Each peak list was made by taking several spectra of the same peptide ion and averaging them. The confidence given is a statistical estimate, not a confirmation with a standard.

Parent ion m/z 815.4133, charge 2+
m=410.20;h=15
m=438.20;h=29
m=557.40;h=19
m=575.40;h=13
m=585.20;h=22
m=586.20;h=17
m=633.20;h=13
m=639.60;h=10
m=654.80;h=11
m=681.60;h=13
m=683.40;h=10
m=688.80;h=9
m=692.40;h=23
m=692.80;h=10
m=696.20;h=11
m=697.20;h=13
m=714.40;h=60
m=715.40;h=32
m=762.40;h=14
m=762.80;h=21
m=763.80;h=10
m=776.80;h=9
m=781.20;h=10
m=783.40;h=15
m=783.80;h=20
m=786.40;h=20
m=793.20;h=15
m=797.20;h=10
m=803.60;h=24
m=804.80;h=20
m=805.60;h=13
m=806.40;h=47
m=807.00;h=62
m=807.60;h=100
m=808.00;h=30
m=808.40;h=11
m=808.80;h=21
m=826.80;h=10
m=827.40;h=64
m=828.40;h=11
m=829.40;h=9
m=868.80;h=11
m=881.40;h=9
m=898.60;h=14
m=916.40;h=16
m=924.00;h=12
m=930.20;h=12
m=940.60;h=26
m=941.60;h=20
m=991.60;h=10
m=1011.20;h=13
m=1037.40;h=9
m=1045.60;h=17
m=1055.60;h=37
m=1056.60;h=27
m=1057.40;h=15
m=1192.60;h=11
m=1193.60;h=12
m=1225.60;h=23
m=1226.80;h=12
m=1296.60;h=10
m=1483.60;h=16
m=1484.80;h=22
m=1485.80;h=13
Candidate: VFSAGLDILEM[Oxidation]YQK - very high
Share of listed intensity explained: 43%
Backbone bonds with an ion: 10 of 13
Peak annotations:
m=410.20;h=15 <unassigned>
m=438.20;h=29 <y3>
m=557.40;h=19 <b6-H2O>
m=575.40;h=13 <b6>
m=585.20;h=22 <y4>
m=586.20;h=17 <unassigned>
m=633.20;h=13 <unassigned>
m=639.60;h=10 <unassigned>
m=654.80;h=11 <unassigned>
m=681.60;h=13 <unassigned>
m=683.40;h=10 <unassigned>
m=688.80;h=9 <unassigned>
m=692.40;h=23 <y12²⁺>
m=692.80;h=10 <unassigned>
m=696.20;h=11 <unassigned>
m=697.20;h=13 <unassigned>
m=714.40;h=60 <y5>
m=715.40;h=32 <y5 isotope>
m=762.40;h=14 <unassigned>
m=762.80;h=21 <unassigned>
m=763.80;h=10 <unassigned>
m=776.80;h=9 <unassigned>
m=781.20;h=10 <unassigned>
m=783.40;h=15 <unassigned>
m=783.80;h=20 <unassigned>
m=786.40;h=20 <unassigned>
m=793.20;h=15 <unassigned>
m=797.20;h=10 <unassigned>
m=803.60;h=24 <b8>
m=804.80;h=20 <unassigned>
m=805.60;h=13 <unassigned>
m=806.40;h=47 <parent-H2O²⁺>
m=807.00;h=62 <unassigned>
m=807.60;h=100 <unassigned>
m=808.00;h=30 <unassigned>
m=808.40;h=11 <unassigned>
m=808.80;h=21 <unassigned>
m=826.80;h=10 <unassigned>
m=827.40;h=64 <y6>
m=828.40;h=11 <y6 isotope>
m=829.40;h=9 <unassigned>
m=868.80;h=11 <unassigned>
m=881.40;h=9 <unassigned>
m=898.60;h=14 <b9-H2O>
m=916.40;h=16 <b9>
m=924.00;h=12 <unassigned>
m=930.20;h=12 <unassigned>
m=940.60;h=26 <y7>
m=941.60;h=20 <unassigned>
m=991.60;h=10 <unassigned>
m=1011.20;h=13 <unassigned>
m=1037.40;h=9 <unassigned>
m=1045.60;h=17 <b10>
m=1055.60;h=37 <y8>
m=1056.60;h=27 <y8 isotope>
m=1057.40;h=15 <unassigned>
m=1192.60;h=11 <b11>
m=1193.60;h=12 <unassigned>
m=1225.60;h=23 <y10>
m=1226.80;h=12 <unassigned>
m=1296.60;h=10 <y11>
m=1483.60;h=16 <b13>
m=1484.80;h=22 <unassigned>
m=1485.80;h=13 <unassigned>

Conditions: The origin of the sample is Danio rerio. Fragmentation type: CID. Fragment masses are of low resolution, good to about 0.5 m/z.